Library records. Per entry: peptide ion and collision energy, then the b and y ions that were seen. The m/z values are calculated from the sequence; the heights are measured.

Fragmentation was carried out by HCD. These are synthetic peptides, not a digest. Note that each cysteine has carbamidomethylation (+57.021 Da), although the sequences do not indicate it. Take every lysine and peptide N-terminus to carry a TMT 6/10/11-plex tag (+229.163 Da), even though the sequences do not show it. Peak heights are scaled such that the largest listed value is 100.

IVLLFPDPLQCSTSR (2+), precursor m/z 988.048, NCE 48
MZ = 175.119 | intensity = 17 | ann = y1+ / MZ = 262.151 | intensity = 6 | ann = y2+ / MZ = 343.254 | intensity = 100 | ann = b1+ / MZ = 363.199 | intensity = 4 | ann = y3+ / MZ = 442.323 | intensity = 76 | ann = b2+ /
MZ = 450.231 | intensity = 5 | ann = y4+ / MZ = 555.407 | intensity = 39 | ann = b3+ / MZ = 610.261 | intensity = 3 | ann = y5+ / MZ = 668.491 | intensity = 11 | ann = b4+ / MZ = 738.320 | intensity = 2 | ann = y6+ /
MZ = 815.559 | intensity = 2 | ann = b5+ / MZ = 948.457 | intensity = 22 | ann = y8+

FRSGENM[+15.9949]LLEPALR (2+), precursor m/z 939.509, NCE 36
MZ = 175.119 | intensity = 50 | ann = y1+ / MZ = 288.203 | intensity = 5 | ann = y2+ / MZ = 359.240 | intensity = 1 | ann = y3+ / MZ = 377.239 | intensity = 5 | ann = b1+ / MZ = 456.293 | intensity = 100 | ann = y4+ /
MZ = 533.340 | intensity = 8 | ann = b2+ / MZ = 585.336 | intensity = 4 | ann = y5+ / MZ = 590.803 | intensity = 3 | ann = b8++ / MZ = 620.372 | intensity = 2 | ann = b3+ / MZ = 647.345 | intensity = 4 | ann = b9++ /
MZ = 677.393 | intensity = 2 | ann = b4+ / MZ = 698.420 | intensity = 6 | ann = y6+ / MZ = 711.866 | intensity = 6 | ann = b10++ / MZ = 795.911 | intensity = 3 | ann = b12++ / MZ = 806.436 | intensity = 14 | ann = b5+ /
MZ = 811.504 | intensity = 9 | ann = y7+ / MZ = 852.453 | intensity = 3 | ann = b13++ / MZ = 920.479 | intensity = 4 | ann = b6+ / MZ = 1072.582 | intensity = 2 | ann = y9+ / MZ = 1293.682 | intensity = 2 | ann = b9+ /
MZ = 1422.725 | intensity = 6 | ann = b10+ / MZ = 1703.899 | intensity = 3 | ann = b13+

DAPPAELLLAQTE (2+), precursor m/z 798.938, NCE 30
MZ = 148.060 | intensity = 12 | ann = y1+ / MZ = 249.108 | intensity = 32 | ann = y2+ / MZ = 345.197 | intensity = 10 | ann = b1+ / MZ = 377.167 | intensity = 17 | ann = y3+ / MZ = 416.234 | intensity = 15 | ann = b2+ /
MZ = 448.204 | intensity = 7 | ann = y4+ / MZ = 513.287 | intensity = 5 | ann = b3+ / MZ = 561.288 | intensity = 5 | ann = y5+ / MZ = 681.377 | intensity = 12 | ann = b5+ / MZ = 810.419 | intensity = 100 | ann = b6+ /
MZ = 923.504 | intensity = 81 | ann = b7+ / MZ = 1036.588 | intensity = 68 | ann = b8+ / MZ = 1149.672 | intensity = 63 | ann = b9+ / MZ = 1220.709 | intensity = 44 | ann = b10+ / MZ = 1348.767 | intensity = 5 | ann = b11+

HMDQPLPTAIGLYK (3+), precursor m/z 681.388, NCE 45
MZ = 184.118 | intensity = 1 | ann = b1++ / MZ = 249.638 | intensity = 2 | ann = b2++ / MZ = 307.152 | intensity = 30 | ann = b3++ / MZ = 367.229 | intensity = 57 | ann = b1+ / MZ = 371.181 | intensity = 49 | ann = b4++ /
MZ = 376.276 | intensity = 47 | ann = y1+ / MZ = 419.708 | intensity = 12 | ann = b5++ / MZ = 476.250 | intensity = 1 | ann = b6++ / MZ = 498.270 | intensity = 17 | ann = b2+ / MZ = 539.339 | intensity = 46 | ann = y2+ /
MZ = 613.297 | intensity = 100 | ann = b3+ / MZ = 652.423 | intensity = 10 | ann = y3+ / MZ = 709.445 | intensity = 36 | ann = y4+ / MZ = 741.355 | intensity = 80 | ann = b4+ / MZ = 822.529 | intensity = 7 | ann = y5+ /
MZ = 838.408 | intensity = 9 | ann = b5+ / MZ = 893.566 | intensity = 5 | ann = y6+ / MZ = 951.492 | intensity = 11 | ann = b6+ / MZ = 994.613 | intensity = 2 | ann = y7+ / MZ = 1091.666 | intensity = 3 | ann = y8+

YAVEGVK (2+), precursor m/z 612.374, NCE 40
MZ = 376.276 | intensity = 100 | ann = y1+ / MZ = 393.234 | intensity = 66 | ann = b1+ / MZ = 464.271 | intensity = 89 | ann = b2+ / MZ = 475.344 | intensity = 20 | ann = y2+ / MZ = 532.366 | intensity = 63 | ann = y3+ /
MZ = 563.339 | intensity = 45 | ann = b3+ / MZ = 661.408 | intensity = 46 | ann = y4+ / MZ = 692.382 | intensity = 43 | ann = b4+ / MZ = 749.403 | intensity = 35 | ann = b5+ / MZ = 760.477 | intensity = 31 | ann = y5+ /
MZ = 831.514 | intensity = 37 | ann = y6+ / MZ = 848.472 | intensity = 15 | ann = b6+